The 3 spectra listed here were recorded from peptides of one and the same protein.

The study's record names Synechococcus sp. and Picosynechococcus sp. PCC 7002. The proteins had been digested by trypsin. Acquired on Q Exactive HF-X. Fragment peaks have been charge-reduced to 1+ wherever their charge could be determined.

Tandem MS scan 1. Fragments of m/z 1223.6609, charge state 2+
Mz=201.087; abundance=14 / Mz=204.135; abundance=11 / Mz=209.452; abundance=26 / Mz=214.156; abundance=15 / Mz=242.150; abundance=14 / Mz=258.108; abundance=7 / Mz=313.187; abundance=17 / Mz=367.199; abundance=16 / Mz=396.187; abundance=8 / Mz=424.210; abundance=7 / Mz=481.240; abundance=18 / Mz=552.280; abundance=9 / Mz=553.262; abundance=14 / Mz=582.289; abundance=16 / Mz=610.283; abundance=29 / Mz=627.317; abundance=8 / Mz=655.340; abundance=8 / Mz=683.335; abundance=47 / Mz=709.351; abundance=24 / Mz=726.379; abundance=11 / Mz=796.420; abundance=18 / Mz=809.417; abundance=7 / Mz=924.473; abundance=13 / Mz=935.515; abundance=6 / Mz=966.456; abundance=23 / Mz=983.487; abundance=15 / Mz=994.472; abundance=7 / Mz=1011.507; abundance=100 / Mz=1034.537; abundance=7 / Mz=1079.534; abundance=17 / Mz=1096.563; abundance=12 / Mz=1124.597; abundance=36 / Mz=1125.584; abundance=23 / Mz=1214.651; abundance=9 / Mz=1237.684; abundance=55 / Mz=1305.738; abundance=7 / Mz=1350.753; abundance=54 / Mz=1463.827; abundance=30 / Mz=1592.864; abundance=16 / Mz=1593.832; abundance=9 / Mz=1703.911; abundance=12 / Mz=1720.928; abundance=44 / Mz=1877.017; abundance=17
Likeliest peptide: QLAEQGVQEIILISQITTNYGK
Conf.: 99%
Ion assignments:
y2	204.14
y3	367.20
y4	481.24
y5	582.29
y6	683.34
y7	796.42
y8	924.47
y9	1011.51
y10	1124.60
y11	1237.68
y12	1350.75
y13	1463.83
y14	1592.86
y15	1720.93
y17	1877.02
b2	242.15
b3	313.19
b6	627.32
b7	726.38
b9	983.49
b10	1096.56
y9-NH3	994.47
y15-NH3	1703.91
b5-H2O	552.28
b5-NH3	553.26
b6-NH3	610.28
b7-NH3	709.35
b9-NH3	966.46
b10-NH3	1079.53
a2	214.16
precursor-H2O++	1214.65
AE internal	201.09
EQ internal	258.11

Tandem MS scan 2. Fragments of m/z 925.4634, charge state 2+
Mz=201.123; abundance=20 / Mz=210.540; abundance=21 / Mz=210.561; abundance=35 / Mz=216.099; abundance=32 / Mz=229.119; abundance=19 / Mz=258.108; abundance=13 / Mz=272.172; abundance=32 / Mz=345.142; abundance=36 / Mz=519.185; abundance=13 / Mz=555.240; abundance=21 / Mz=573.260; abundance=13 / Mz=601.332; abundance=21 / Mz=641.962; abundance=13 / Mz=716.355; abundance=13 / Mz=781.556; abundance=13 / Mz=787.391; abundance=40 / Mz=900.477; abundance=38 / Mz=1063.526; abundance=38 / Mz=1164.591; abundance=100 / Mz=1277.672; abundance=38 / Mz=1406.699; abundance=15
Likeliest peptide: EVSQEITYIADETVPR
Conf.: 99%
Ion assignments:
y2	272.17
y5	601.33
y6	716.36
y8	900.48
y10	1164.59
y11	1277.67
y12	1406.70
b2	229.12
b5	573.26
b7	787.39
b9	1063.53
b5-H2O	555.24
a2	201.12
SQ internal	216.10
QE internal	258.11
SQE internal	345.14

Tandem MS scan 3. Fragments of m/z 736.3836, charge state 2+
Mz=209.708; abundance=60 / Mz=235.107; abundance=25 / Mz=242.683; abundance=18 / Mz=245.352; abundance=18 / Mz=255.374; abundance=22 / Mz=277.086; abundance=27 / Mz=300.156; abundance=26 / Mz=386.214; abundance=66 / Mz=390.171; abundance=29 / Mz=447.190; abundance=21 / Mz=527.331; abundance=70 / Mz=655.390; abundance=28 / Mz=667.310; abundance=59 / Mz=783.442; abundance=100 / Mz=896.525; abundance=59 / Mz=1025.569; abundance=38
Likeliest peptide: DALM[Oxidation]EIQQPIAAR
Conf.: 99%
Ion assignments:
y5	527.33
y6	655.39
y7	783.44
y8	896.53
y9	1025.57
b3	300.16
b4	447.19
M[Oxidation]E internal	277.09
LM[Oxidation]E internal	390.17

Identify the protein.
Ribosomal protein uS12 methylthiotransferase RimO (rimO, B1XPZ7, Picosynechococcus sp.).

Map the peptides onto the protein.
EVSQEITYIADETVPR (122-137), QLAEQGVQEIILISQITTNYGK (184-205), DALMEIQQPIAAR (357-369).

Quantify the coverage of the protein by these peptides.
Coverage = 51/439 residues = 12%.